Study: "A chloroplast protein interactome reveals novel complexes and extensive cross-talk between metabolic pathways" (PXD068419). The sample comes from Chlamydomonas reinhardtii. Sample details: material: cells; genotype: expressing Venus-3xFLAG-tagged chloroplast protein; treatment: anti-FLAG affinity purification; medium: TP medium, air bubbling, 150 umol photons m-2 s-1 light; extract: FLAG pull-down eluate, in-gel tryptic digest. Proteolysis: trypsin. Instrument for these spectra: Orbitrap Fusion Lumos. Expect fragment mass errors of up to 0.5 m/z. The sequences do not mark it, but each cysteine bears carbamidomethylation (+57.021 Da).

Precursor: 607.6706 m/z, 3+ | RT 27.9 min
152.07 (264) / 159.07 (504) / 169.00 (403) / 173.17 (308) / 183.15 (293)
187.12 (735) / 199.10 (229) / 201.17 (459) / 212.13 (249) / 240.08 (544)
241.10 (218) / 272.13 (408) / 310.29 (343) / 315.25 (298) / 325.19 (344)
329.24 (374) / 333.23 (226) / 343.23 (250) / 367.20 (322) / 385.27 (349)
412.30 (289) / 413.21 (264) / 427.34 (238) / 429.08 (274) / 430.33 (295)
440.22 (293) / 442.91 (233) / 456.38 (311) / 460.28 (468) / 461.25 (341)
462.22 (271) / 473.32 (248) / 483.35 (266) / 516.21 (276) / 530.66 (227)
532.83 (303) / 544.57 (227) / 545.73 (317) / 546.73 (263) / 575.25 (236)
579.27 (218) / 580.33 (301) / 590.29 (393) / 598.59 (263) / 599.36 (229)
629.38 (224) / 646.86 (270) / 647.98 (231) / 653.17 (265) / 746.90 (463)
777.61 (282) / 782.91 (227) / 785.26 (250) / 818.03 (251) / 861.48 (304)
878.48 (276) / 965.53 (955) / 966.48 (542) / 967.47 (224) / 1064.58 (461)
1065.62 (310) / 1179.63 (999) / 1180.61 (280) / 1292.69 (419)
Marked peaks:
460.28,y4
575.25,y5 +D
878.48,y8 +TTT
965.53,y9 +S
483.35,y9 2+
1064.58,y10 +V
532.83,y10 2+
1179.63,y11 +D
590.29,y11 2+
1292.69,y12 +L
646.86,y12 2+
746.90,y14 2+ +SL
782.91,y15 2+ +A
818.03,y16 2+ +A
545.73,y16 3+
861.48,y17 2+ +S
187.12,b2 +VS
329.24,b4 +AA
429.08,b9 2+
159.07,a2
966.48,y9 iso1
1065.62,y10 iso1
1180.61,y11 iso1
Best candidate: VSAASLLDVSTTTDKKGK (prob. 99%)
Elemental formula: C77H137N21O29; Calculated mass: 1819.9891 Da; Precursor mass error: +0.5 ppm; Matched intensity: 45%; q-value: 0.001; From protein: Oxygen-evolving enhancer protein 2, chloroplastic (PSBP, P11471); Protein's organism: Chlamydomonas reinhardtii; Order taken from the database: S5-L6, K15-K18